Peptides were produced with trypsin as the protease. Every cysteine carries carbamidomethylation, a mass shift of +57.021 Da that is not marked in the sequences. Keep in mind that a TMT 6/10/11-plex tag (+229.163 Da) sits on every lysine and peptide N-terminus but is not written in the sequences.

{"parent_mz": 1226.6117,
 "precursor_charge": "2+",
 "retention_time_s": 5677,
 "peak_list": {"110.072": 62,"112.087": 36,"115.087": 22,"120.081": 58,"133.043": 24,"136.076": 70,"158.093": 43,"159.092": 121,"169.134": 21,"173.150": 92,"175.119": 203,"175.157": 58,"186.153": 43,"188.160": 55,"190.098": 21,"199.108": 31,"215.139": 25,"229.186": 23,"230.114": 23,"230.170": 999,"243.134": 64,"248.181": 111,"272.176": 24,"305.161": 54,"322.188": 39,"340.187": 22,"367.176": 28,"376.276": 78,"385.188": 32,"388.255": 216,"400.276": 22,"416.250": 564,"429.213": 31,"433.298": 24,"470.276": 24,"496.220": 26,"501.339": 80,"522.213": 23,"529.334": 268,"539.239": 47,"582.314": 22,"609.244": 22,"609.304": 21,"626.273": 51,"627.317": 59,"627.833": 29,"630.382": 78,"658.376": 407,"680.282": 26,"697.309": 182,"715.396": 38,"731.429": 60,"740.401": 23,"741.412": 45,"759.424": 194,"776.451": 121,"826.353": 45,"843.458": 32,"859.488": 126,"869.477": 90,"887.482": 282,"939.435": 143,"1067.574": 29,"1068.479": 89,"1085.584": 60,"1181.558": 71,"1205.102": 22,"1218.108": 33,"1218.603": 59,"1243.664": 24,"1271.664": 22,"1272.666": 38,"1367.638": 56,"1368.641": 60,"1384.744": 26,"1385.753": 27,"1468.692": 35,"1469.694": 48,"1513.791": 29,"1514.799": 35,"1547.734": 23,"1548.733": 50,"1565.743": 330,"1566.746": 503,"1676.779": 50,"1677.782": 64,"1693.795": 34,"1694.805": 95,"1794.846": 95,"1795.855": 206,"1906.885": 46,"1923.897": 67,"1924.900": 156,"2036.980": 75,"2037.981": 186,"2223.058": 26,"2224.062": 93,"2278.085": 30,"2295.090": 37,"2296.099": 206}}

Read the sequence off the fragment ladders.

The precursor sits at m/z 1226.6117 with charge 2+, so the neutral mass is 2451.209 Da.

y-ion series, C-terminus onward, starting at 19.018 (water plus a proton):
y1 175.119: +156.101 = R
y2 322.188: +147.069 = F
y4 539.239: +217.051 = a gap, perhaps C(+57.02) + G
y5 626.273: +87.034 = S
y6 697.309: +71.036 = A
y7 826.353: +129.044 = E
y8 939.435: +113.082 = L/I
y9 1068.479: +129.044 = E
y10 1181.558: +113.079 = L/I
y11 1367.638: +186.080 = W
y12 1468.692: +101.054 = T
y13 1565.743: +97.051 = P
y14 1693.795: +128.052 = Q
y15 1794.846: +101.051 = T
y16 1923.897: +129.051 = E
y17 2036.980: +113.083 = L/I
From the end of the y ladder to the whole peptide (MH+): 415.24 = W with the terminal +229.16

With a proton (1.007) as the starting point, the b ladder from the N-terminus reads:
b1 416.250: +415.243 = W with the terminal +229.16
b2 529.334: +113.084 = L/I
b3 658.376: +129.042 = E
b4 759.424: +101.048 = T
b5 887.482: +128.058 = Q
b7 1085.584: +198.102 = a gap, perhaps P + T
b8 1271.664: +186.080 = W
b9 1384.744: +113.080 = L/I
b10 1513.791: +129.047 = E

Reading, N- to C-terminus: WLETQPTWLELEAS<gap 217.051>FR (unresolved stretches are given as masses). I and L are not distinguished.

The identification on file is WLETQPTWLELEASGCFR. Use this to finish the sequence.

217.051 = GC(cam) (calculated 217.052)
The whole peptide comes to 2451.210 Da, against 2451.209 measured.

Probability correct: 99%
Matched peaks: 175.119 is y1; 322.188 is y2; 539.239 is y4; 626.273 is y5; 697.309 is y6; 826.353 is y7; 939.435 is y8; 1068.479 is y9; 1181.558 is y10; 1367.638 is y11; 1468.692 is y12; 1565.743 is y13; 1693.795 is y14; 1794.846 is y15; 1923.897 is y16; 2036.980 is y17; 416.250 is b1; 529.334 is b2; 658.376 is b3; 759.424 is b4; 887.482 is b5; 1085.584 is b7; 1271.664 is b8; 1384.744 is b9; 1513.791 is b10; 158.093 is y1-NH3; 305.161 is y2-NH3; 522.213 is y4-NH3; 609.244 is y5-NH3; 680.282 is y6-NH3; 1547.734 is y13-H2O; 1676.779 is y14-NH3; 741.412 is b4-H2O; 869.477 is b5-H2O; 1067.574 is b7-H2O; 388.255 is a1; 501.339 is a2; 630.382 is a3; 731.429 is a4; 859.488 is a5; 1243.664 is a8; 1218.108 is prec-NH3^2; 199.108 is internal PT; 215.139 is internal LE-CO; 230.114 is internal TQ; 243.134 is internal LE; 367.176 is internal PTW-H2O; 385.188 is internal PTW; 429.213 is internal WLE; 627.317 is internal PTWLE; 740.401 is internal PTWLEL; 112.087 is Imm-R-NH3; 120.081 is Imm-F; 133.043 is Imm-C(cam); 159.092 is Imm-W; 230.170 is whole tag; 1218.603 is prec-NH3^2 13C; 1368.641 is y11 13C; 1385.753 is b9 13C; 1469.694 is y12 13C; 1514.799 is b10 13C; 1566.746 is y13 13C; 1677.782 is y14-NH3 13C